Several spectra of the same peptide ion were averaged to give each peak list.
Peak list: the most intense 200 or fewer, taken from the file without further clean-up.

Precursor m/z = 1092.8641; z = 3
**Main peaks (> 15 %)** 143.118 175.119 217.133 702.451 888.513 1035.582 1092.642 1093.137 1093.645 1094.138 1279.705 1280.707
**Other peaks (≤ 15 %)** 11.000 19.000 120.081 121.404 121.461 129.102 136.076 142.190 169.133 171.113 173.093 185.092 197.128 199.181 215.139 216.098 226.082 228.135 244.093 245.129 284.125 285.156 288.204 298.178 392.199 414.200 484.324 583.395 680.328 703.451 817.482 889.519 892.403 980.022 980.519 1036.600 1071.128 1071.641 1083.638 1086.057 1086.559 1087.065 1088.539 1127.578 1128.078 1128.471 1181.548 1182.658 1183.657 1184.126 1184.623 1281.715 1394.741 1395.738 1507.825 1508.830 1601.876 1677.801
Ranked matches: {"GINESDM[Oxidation]VLMPDASTAVIDPFFADSTLIIR, carrying a sodium ion in place of a proton (+21.982 Da) at an undetermined site": "uncertain", "GINESDMVLM[Oxidation]PDASTAVIDPFFADSTLIIR with a sodium ion in place of a proton (+21.982 Da) (unlocalised)": "uncertain"}
Protein: Glutamine synthetase (glnA, P0A9C5)
Residues: 60-89
Peak assignments under the best match: 175.119 y1; 288.204 y2; 702.451 y6; 817.482 y7; 888.513 y8; 1035.582 y9; 1182.658 y10; 1279.705 y11; 1394.741 y12; 1507.825 y13; 171.113 b2; 285.156 b3; 414.200 b4; 1128.471 b10; 143.118 a2; 173.093 internal-TA; 197.128 internal-TL-H2O; 215.139 internal-TL; 216.098 internal-NE-CO; 217.133 internal-LM-CO; 226.082 internal-NE-H2O; 228.135 internal-IN; 244.093 internal-NE; 245.129 internal-LM; 284.125 internal-PDA; 392.199 internal-PFF; 120.081 imm(F); 703.451 y6 M+1; 889.519 y8 M+1; 1036.600 y9 M+1; 1183.657 y10 M+1; 1280.707 y11 M+1; 1281.715 y11 M+2; 1395.738 y12 M+1; 1508.830 y13 M+1

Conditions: Material from Escherichia coli was analysed. The spectra were recorded with HCD fragmentation.